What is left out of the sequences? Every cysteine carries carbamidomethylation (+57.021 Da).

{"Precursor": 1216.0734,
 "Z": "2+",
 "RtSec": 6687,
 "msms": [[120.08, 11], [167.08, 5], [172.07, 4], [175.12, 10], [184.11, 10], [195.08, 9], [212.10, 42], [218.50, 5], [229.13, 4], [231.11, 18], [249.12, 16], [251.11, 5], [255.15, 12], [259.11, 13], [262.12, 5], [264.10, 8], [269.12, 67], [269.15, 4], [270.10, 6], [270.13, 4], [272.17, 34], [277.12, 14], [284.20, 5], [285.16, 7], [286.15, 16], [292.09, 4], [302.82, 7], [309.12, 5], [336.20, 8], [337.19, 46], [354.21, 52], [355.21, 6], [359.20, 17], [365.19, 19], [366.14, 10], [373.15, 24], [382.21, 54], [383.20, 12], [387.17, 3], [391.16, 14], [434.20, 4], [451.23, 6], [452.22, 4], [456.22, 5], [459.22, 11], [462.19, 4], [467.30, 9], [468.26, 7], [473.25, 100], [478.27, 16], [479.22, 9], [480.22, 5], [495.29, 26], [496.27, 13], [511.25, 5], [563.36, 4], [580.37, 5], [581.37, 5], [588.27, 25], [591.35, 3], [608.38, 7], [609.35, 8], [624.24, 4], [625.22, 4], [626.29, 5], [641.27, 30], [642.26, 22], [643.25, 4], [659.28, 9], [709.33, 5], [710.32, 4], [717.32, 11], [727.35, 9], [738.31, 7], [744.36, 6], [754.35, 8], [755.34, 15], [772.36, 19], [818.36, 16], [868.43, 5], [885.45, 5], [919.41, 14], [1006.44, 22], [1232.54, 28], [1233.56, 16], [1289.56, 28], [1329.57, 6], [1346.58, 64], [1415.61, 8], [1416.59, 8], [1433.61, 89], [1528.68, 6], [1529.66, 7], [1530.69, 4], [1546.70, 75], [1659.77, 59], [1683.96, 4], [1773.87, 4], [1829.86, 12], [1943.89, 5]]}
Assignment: EFNPNGIILSGGPESTTEDNSPR
Estimated confidence: 0.99
Elemental formula: C102H159N29O40
Theoretical neutral mass: 2430.1299 Da
Mass error: +1.0 ppm
Backbone bonds with an ion: 18 of 22
Species: Proteus mirabilis
Labelled peaks: 175.12: y1, 272.17: y2, 359.20: y3, 473.25: y4, 588.27: y5, 717.32: y6, 818.36: y7, 919.41: y8, 1006.44: y9, 1232.54: y11, 1289.56: y12, 1346.58: y13, 1433.61: y14, 1546.70: y15, 1659.77: y16, 277.12: b2, 391.16: b3, 659.28: b6, 772.36: b7, 885.45: b8, 255.15: y2-NH3, 456.22: y4-NH3, 1415.61: y14-H2O, 1416.59: y14-NH3, 1528.68: y15-H2O, 1529.66: y15-NH3, 259.11: b2-H2O, 373.15: b3-H2O, 641.27: b6-H2O, 642.26: b6-NH3, 754.35: b7-H2O, 755.34: b7-NH3, 868.43: b8-NH3, 249.12: a2, 172.07: NG internal, 184.11: NP-CO internal, 212.10: NP internal, 262.12: FN internal, 269.12: PNG internal, 284.20: GII internal, 285.16: NGI internal, 382.21: PNGI internal, 495.29: PNGII internal, 608.38: PNGIIL internal, 120.08: immonium F

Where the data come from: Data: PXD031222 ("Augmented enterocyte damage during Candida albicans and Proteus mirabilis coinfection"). The study's record names Candida albicans and Proteus mirabilis HI4320. Sample details: strain: HI4320; medium: KBM cell culture medium; treatment: none (unconditioned medium); time: 5 h. The protease here was trypsin. Spectrometer: Q Exactive HF.